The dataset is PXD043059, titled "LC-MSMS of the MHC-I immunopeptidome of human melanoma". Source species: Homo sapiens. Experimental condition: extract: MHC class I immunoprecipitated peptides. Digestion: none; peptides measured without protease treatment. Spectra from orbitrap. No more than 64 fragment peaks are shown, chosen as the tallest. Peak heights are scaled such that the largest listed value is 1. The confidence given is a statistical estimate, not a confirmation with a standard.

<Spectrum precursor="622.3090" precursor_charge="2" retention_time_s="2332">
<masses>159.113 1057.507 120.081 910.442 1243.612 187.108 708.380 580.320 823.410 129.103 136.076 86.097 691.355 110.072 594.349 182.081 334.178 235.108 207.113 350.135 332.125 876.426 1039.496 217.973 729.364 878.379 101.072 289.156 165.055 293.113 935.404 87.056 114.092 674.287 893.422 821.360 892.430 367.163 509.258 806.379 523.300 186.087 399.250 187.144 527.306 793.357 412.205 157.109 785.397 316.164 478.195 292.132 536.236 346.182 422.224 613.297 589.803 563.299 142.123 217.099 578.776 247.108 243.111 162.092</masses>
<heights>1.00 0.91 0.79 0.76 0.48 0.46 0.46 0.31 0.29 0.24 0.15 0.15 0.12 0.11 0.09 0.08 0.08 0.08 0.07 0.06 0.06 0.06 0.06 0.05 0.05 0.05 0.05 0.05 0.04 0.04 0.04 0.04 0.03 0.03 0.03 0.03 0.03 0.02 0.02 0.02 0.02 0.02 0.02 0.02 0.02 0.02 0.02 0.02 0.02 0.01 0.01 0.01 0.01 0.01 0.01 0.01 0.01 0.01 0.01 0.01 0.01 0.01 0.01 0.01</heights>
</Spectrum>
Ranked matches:
* SVFSDQGGRKY (near certain, 99%)
PTMs: none | Calculated mass: 1242.5993 Da | Precursor error: +3.3 ppm | Bonds covered: 7 of 10 | Taxon: Homo sapiens | Residues whose order the peaks leave open: S1-V2, G8-K10
Explained peaks: 182.081 [y1], 523.300 [y4], 580.320 [y5], 708.380 [y6], 823.410 [y7], 412.205 [y7²⁺], 910.442 [y8], 1057.507 [y9], 187.108 [b2], 334.178 [b3], 536.236 [b5], 563.299 [y5-NH3], 691.355 [y6-NH3], 346.182 [y6-NH3²⁺], 806.379 [y7-NH3], 892.430 [y8-H2O], 1039.496 [y9-H2O], 316.164 [b3-H2O], 159.113 [a2], 613.297 [precursor-H2O²⁺], 1243.612 [precursor], 186.087 [QG internal], 207.113 [FS-CO internal], 217.099 [FS-H2O internal], 235.108 [FS internal], 243.111 [QGG internal], 332.125 [FSD-H2O internal], 350.135 [FSD internal], 478.195 [FSDQ internal], 101.072 [imm(Q)], 120.081 [imm(F)], 136.076 [imm(Y)]